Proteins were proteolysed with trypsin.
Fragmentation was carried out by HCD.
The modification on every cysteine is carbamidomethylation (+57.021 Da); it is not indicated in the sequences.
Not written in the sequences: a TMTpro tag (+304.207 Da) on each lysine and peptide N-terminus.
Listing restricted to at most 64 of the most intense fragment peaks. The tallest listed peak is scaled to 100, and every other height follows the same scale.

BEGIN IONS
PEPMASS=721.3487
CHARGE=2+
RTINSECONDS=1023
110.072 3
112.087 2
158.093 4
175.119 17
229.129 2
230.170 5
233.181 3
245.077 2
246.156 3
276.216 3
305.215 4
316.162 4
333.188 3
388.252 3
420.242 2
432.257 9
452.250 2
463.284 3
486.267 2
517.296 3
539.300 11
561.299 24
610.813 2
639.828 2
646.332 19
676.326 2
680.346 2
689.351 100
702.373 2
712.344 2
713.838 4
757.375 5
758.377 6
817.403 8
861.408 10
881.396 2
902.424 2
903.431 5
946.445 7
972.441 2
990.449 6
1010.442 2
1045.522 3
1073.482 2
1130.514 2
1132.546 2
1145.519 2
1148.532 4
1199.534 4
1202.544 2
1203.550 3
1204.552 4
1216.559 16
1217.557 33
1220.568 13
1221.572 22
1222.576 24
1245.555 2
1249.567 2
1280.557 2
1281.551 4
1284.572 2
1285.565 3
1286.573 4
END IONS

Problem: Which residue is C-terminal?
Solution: The residue is arginine (R).

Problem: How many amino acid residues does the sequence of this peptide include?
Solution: Its length is 10 residues.

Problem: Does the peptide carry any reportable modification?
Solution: Yes - oxidation on M1.

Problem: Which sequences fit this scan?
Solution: M[+15.9949]EGQDEVSAR (0.99)

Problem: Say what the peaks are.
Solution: 112.087 immonium R-NH3 | 158.093 y(1)-NH3 | 175.119 y(1) | 229.129 y(2)-NH3 | 246.156 y(2) | 305.215 tag ion | 316.162 y(3)-NH3 | 333.188 y(3) | 432.257 y(4) | 452.250 b(1) | 517.296 b(2)-CH4SO | 561.299 y(5) | 676.326 y(6) | 689.351 precursor-CH4SO 2+ | 702.373 b(4)-CH4SO | 712.344 precursor-H2O 2+ | 817.403 b(5)-CH4SO | 861.408 y(8) | 881.396 b(5) | 946.445 b(6)-CH4SO | 972.441 y(9)-H2O | 990.449 y(9) | 1010.442 b(6) | 1132.546 b(8)-CH4SO | 1249.567 b(9)-H2O

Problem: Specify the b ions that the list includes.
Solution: b1, b5 and b6.

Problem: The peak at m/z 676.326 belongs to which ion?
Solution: The ion y(6) gives the peak at m/z 676.326; it corresponds to the last 6 residues (DEVSAR), charge 1+.

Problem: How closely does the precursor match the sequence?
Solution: The m/z should be 721.3493 in theory, so the error is -0.8 ppm.

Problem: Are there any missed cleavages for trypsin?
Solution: Zero missed sites.